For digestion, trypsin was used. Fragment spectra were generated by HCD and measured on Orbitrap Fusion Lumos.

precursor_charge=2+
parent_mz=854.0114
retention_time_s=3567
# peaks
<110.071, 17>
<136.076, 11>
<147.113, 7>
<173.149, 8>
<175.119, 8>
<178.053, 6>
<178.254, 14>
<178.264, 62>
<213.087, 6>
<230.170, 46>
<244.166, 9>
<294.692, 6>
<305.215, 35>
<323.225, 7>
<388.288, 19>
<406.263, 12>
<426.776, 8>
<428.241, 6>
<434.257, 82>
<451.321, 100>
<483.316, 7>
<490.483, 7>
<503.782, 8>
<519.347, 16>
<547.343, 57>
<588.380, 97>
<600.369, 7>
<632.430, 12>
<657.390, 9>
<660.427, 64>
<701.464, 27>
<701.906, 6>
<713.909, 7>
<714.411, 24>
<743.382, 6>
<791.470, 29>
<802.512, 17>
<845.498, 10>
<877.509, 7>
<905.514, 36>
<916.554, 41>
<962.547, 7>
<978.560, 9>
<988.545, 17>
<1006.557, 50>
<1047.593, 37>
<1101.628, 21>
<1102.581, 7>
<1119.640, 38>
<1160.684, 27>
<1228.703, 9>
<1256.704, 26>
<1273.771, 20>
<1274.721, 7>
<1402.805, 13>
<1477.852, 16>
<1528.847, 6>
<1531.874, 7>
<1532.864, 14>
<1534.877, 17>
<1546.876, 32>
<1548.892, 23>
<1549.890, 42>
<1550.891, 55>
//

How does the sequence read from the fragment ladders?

The precursor is at m/z 854.0114, its charge is 2+, and its neutral mass is 1706.008 Da.

The y series is read from the C-terminus and starts from water plus a proton (19.018):
y1 451.321: +432.303 = K(+304.21)
y2 588.380: +137.059 = H
y3 701.464: +113.084 = L/I
y4 802.512: +101.048 = T
y5 916.554: +114.042 = N
y6 1047.593: +131.039 = M
y7 1160.684: +113.091 = L/I
y8 1273.771: +113.087 = L/I
From the final y ion to the full peptide (MH+): 433.24 = E with the terminal +304.21

b series, read from the N-terminus, starting from a proton (1.007):
b1 434.257: +433.250 = E with the terminal +304.21
b2 547.343: +113.086 = L/I
b3 660.427: +113.084 = L/I
b4 791.470: +131.043 = M
b5 905.514: +114.044 = N
b6 1006.557: +101.043 = T
b7 1119.640: +113.083 = L/I
b8 1256.704: +137.064 = H
The last b ion falls 432.30 short of MH+ minus water, which corresponds to K(+304.21)

With a calculated mass of 1706.005 Da, (tmtpro)-EILMNTLHK(tmtpro) is the matched peptide. The steps do not tell L from I, so the letters chosen there are not shown by the ladders.

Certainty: confident
Explained peaks: 110.071 imm(H), 305.215 cleaved tag, 406.263 a1, 434.257 b1, 451.321 y1, 519.347 a2, 547.343 b2, 588.380 y2, 632.430 a3, 660.427 b3, 701.464 y3, 791.470 b4, 802.512 y4, 845.498 precursor-NH3²⁺, 877.509 a5, 905.514 b5, 916.554 y5, 978.560 a6, 988.545 b6-H2O, 1006.557 b6, 1047.593 y6, 1101.628 b7-H2O, 1119.640 b7, 1160.684 y7, 1228.703 a8, 1256.704 b8, 1273.771 y8